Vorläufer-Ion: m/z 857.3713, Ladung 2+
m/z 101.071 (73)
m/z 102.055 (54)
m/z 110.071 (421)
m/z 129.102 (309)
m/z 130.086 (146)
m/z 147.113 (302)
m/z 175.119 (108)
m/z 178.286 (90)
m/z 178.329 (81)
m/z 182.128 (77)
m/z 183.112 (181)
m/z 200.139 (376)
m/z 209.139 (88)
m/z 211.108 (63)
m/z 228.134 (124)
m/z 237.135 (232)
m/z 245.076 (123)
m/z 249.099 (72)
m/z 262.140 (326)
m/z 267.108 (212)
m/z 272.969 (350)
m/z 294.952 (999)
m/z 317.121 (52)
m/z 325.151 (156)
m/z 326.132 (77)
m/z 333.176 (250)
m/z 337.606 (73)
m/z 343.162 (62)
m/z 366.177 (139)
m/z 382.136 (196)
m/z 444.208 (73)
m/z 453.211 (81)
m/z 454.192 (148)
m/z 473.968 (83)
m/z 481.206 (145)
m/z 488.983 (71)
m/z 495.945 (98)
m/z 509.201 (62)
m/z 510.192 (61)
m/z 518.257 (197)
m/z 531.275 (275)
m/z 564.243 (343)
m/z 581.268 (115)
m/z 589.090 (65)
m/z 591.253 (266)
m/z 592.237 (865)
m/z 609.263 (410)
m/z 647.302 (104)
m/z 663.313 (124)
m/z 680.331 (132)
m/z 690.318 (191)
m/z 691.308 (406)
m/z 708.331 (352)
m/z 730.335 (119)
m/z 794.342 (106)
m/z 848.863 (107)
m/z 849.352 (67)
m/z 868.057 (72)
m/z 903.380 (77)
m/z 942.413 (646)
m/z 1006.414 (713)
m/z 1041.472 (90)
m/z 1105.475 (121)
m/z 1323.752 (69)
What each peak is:
101.07 → a1
102.06 → immonium E
110.07 → immonium H
129.10 → y1-H2O
130.09 → y1-NH3
147.11 → y1
200.14 → a2
209.14 → int HV-CO
211.11 → b2-NH3
228.13 → b2
237.14 → int HV
245.08 → int DE
249.10 → int EH-H2O
262.14 → y2
267.11 → int EH
325.15 → b3-H2O
326.13 → b3-NH3
333.18 → y3
343.16 → b3
366.18 → int EHV
382.14 → int DEH
444.21 → y4-NH3
454.19 → b4-H2O
481.21 → int VDEH
518.26 → y5
581.27 → a5
591.25 → b5-H2O
592.24 → b5-NH3
609.26 → b5
647.30 → y6
680.33 → a6
690.32 → b6-H2O
691.31 → b6-NH3
708.33 → b6
730.34 → y7-CH4SO
794.34 → y7
848.86 → precursor-NH3 2+
903.38 → b8-NH3
942.41 → y9-CH4SO
1006.41 → y9
1105.48 → y10
First choice: QVDEHVPDM[Oxidation]EGQADK (confidence 99%)
Mass error: -1.8 ppm | Explained intensity: 72% | Measured neutral mass: 1712.728 Da

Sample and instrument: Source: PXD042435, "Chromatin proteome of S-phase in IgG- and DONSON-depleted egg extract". The sample comes from Xenopus laevis. Conditions of this sample: material: egg extract replicating chromatin; fraction: band 03. The protein sample was treated with trypsin for digestion. Instrument used: Orbitrap Fusion Lumos.